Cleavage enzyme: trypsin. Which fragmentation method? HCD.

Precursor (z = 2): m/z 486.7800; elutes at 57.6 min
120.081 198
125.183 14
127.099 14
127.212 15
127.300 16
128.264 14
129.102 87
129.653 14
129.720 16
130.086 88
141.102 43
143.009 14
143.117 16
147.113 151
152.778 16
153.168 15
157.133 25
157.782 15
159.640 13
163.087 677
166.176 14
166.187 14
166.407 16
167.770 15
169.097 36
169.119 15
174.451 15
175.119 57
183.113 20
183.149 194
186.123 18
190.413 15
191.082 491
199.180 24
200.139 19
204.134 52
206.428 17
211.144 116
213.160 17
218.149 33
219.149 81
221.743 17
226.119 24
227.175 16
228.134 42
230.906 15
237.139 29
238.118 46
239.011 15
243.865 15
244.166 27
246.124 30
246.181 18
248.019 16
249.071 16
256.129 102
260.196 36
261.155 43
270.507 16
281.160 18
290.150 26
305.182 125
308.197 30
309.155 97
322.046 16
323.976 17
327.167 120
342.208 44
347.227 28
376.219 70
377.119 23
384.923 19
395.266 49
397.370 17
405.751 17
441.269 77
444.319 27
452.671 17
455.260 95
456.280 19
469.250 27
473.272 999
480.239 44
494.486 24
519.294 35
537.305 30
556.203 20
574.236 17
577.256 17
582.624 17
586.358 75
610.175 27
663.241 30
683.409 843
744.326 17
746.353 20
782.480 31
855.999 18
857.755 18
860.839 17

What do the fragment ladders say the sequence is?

A neutral mass of 971.545 Da follows from the precursor at m/z 486.7800 with charge 2+.

The y-ion series, read from the C-terminus, with a start of 19.018 (water plus a proton):
y1 147.113: +128.095 = K
y2 218.149: +71.036 = A
y3 305.182: +87.033 = S
y4 376.219: +71.037 = A
y5 473.272: +97.053 = P
y6 586.358: +113.086 = L/I
y7 683.409: +97.051 = P
y8 782.480: +99.071 = V
Last y ion to whole peptide (MH+): 190.07 = F with the terminal +43.01

In the b series, reading runs from the N-terminus and begins at a proton (1.007):
b1 191.082: +190.075 = F with the terminal +43.01
b2 290.150: +99.068 = V

Sequence matched: (carb)-FVPLPASAK (theoretical mass 971.544 Da). The mass differences alone cannot distinguish L from I.

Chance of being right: 99%
Fragment matches: 120.081 immonium F, 129.102 y1-H2O, 130.086 y1-NH3, 141.102 int. PA-CO, 147.113 y1, 163.087 a1, 169.097 int. PA, 183.149 int. PL-CO, 191.082 b1, 200.139 y2-H2O, 211.144 int. PL, 218.149 y2, 228.134 y5-H2O²⁺, 237.139 y5²⁺, 238.118 int. PAS-H2O, 256.129 int. PAS, 290.150 b2, 305.182 y3, 308.197 int. PLP, 327.167 int. PASA, 342.208 y7²⁺, 376.219 y4, 455.260 y5-H2O, 473.272 y5, 537.305 int. PLPASA, 586.358 y6, 683.409 y7, 782.480 y8